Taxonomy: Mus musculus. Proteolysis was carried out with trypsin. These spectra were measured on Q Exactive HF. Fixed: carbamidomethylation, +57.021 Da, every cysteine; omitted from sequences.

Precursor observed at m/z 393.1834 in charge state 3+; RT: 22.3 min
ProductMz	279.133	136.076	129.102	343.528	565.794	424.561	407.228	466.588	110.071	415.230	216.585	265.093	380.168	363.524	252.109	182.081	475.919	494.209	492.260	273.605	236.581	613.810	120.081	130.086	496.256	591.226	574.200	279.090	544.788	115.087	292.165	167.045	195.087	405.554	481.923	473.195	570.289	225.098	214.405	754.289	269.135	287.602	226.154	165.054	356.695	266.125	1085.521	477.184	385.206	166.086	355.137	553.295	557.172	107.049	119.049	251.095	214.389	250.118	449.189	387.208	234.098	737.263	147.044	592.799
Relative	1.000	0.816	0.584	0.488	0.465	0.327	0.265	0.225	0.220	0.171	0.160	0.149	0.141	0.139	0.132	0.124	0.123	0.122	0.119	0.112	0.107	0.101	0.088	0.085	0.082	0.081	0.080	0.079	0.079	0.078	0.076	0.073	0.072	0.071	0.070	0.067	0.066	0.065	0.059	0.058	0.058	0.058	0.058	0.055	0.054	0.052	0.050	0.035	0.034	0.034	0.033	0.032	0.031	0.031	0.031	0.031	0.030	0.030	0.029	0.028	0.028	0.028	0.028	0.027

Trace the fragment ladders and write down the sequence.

The precursor at m/z 393.1834, charge 3+, has a neutral mass of 1176.528 Da.

From a start of water plus a proton (19.018), the y ions read from the C-terminal end:
y1 182.081: +163.063 = Y
y2 279.133: +97.052 = P
y3 407.228: +128.095 = K
y4 570.289: +163.061 = Y
Taking the last y ion from MH+ leaves 607.25 = an unassigned stretch

b series, read from the N-terminus, starting from a proton (1.007):
b? 252.109: +251.102 = a gap, perhaps H + N
b? 380.168: +128.059 = Q
b? 494.209: +114.041 = N

b 494.209 plus y 570.289 differs from the neutral mass plus two protons by 114.04 = N

Result: <gap 251.102>QNNYKPY, incomplete where a mass is shown.

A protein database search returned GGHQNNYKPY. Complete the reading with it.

251.102 = GGH (calculated 251.102)
Total: 1176.531 Da calculated, 1176.528 Da from the precursor.

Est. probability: 0.99
Assignments: [(110.071, "imm. H"), (136.076, "imm. Y"), (182.081, "y1"), (234.098, "b3-H2O"), (252.109, "b3"), (279.133, "y2"), (380.168, "b4"), (407.228, "y3"), (477.184, "b5-NH3"), (494.209, "b5"), (570.289, "y4"), (591.226, "b6-NH3"), (754.289, "b7-NH3")]